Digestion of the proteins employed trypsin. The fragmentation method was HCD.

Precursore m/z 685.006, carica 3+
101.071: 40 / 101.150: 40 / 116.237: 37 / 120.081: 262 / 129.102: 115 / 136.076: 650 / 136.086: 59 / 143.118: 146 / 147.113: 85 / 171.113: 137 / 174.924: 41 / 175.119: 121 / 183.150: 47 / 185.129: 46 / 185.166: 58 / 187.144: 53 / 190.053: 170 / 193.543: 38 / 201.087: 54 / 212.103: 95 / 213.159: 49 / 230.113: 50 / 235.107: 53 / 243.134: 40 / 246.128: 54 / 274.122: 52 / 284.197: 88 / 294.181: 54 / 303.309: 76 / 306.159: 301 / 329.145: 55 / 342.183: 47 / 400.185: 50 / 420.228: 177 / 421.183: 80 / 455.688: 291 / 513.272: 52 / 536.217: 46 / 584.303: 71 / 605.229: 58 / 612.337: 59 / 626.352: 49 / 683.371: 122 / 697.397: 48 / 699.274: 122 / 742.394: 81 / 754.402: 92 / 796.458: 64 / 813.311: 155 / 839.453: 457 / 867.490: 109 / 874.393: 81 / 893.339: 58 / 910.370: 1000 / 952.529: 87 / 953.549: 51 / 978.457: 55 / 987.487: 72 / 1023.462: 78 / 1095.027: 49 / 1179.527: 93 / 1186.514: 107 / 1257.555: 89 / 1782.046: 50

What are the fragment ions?
101.071: imm. Q
136.076: imm. Y
143.118: a2
171.113: b2
175.119: y1
185.129: internal-IA
185.166: internal-VI-CO
201.087: internal-AE
212.103: internal-PN
213.159: internal-VI
235.107: internal-AY
284.197: b3
306.159: y2
329.145: internal-AEQ
421.183: y3
455.688: y7 2+
536.217: y4
612.337: b6
683.371: b7
699.274: y5
796.458: b8
813.311: y6
867.490: b9
893.339: y7-NH3
910.370: y7
1023.462: y8
1186.514: y9
1257.555: y10

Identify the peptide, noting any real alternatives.
AVIAEQAIAYLPNYDDMR
Certainty: near certain

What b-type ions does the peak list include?
b2, b3, b6, b7, b8 and b9.